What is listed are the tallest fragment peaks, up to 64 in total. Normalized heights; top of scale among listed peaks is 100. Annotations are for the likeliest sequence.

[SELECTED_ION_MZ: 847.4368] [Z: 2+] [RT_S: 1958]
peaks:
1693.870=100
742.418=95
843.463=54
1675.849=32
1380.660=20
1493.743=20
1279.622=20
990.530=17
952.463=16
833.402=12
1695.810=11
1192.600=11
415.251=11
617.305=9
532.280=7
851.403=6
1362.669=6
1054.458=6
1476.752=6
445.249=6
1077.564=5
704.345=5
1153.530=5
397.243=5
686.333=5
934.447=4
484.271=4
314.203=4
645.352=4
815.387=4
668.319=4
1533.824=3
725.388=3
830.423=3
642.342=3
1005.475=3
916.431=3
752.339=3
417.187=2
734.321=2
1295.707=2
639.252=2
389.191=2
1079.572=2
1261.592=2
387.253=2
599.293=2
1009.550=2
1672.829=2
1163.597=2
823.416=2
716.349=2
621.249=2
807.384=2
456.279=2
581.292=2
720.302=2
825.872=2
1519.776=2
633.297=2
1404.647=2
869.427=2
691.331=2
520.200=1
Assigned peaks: y4 445.249, y5 532.280, y6 645.352, y7 742.418, y8 843.463, y9 990.530, y10 1077.564, y11 1192.600, y12 1279.622, y13 1380.660, y14 1493.743, b3 314.203, b4 415.251, b6 617.305, b7 704.345, b8 851.403, b9 952.463, b15 1519.776, y7-NH3 725.388, y12-H2O 1261.592, y13-H2O 1362.669, y14-NH3 1476.752, b4-H2O 397.243, b5-H2O 484.271, b6-H2O 599.293, b7-H2O 686.333, b8-H2O 833.402, b9-H2O 934.447, a8 823.416, p 1693.870
Putative peptide: SILTSDSFTPLSGNVR, 0.99
Modifications: none
Mass error: -5.4 ppm
Explained intensity: 79%
Bond coverage: 12 of 15
Protein: Neutral ceramidase (PDIGIT_LOCUS15731, A0A9W4UY16)
Location: 380-395
Species: Periconia digitata
Neutral mass: 1692.859 Da
Order not fixed by the main ion series: S1-I2, G13-V15

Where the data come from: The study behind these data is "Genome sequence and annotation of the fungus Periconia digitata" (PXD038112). Source species: Periconia digitata. Recorded for this sample: strain: Y3 (CNCM I-4278); material: mycelium. Protein digestion was performed with trypsin. Spectrometer: timsTOF Pro.